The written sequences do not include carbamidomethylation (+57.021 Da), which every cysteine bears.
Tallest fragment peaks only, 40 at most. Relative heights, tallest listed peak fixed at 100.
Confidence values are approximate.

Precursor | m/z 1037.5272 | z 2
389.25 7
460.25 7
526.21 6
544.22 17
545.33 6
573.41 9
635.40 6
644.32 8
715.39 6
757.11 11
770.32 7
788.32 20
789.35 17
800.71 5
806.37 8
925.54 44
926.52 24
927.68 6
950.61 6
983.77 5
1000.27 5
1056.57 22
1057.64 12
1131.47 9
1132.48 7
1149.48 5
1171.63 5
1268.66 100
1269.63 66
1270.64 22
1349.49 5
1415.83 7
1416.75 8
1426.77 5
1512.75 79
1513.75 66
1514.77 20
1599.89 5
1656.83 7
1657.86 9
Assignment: VGTCGSPFPDMPLAALAITR
Match confidence: confident
Other possibilities: none found
Elemental formula: C91H148N24O27S2 | Theoretical neutral mass: 2073.0387 Da | Precursor error: +0.5 ppm | Backbone bonds with an ion: 13 of 19 | Neutral mass: 2073.040 Da
Marked peaks:
y3: 389.25
y4: 460.25
b6-H2O: 544.22
b6-H2O iso1: 545.33
y5: 573.41
y6: 644.32
y7: 715.39
y14^2: 757.11
b8-H2O: 788.32
b8: 806.37
y9: 925.54
y9 iso1: 926.52
b10-H2O: 1000.27
y10: 1056.57
y10 iso1: 1057.64
b11-H2O: 1131.47
b11-H2O iso1: 1132.48
b11: 1149.48
y11: 1171.63
y12: 1268.66
y12 iso1: 1269.63
y13: 1415.83
y14: 1512.75
y14 iso1: 1513.75
y15: 1599.89
y16: 1656.83
a17: 1657.86

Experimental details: Sample from Trypanosoma cruzi Dm28c. Digest: trypsin. Analysis was carried out on LTQ Orbitrap XL ETD. MS2 resolution: low (0.5 m/z tolerance).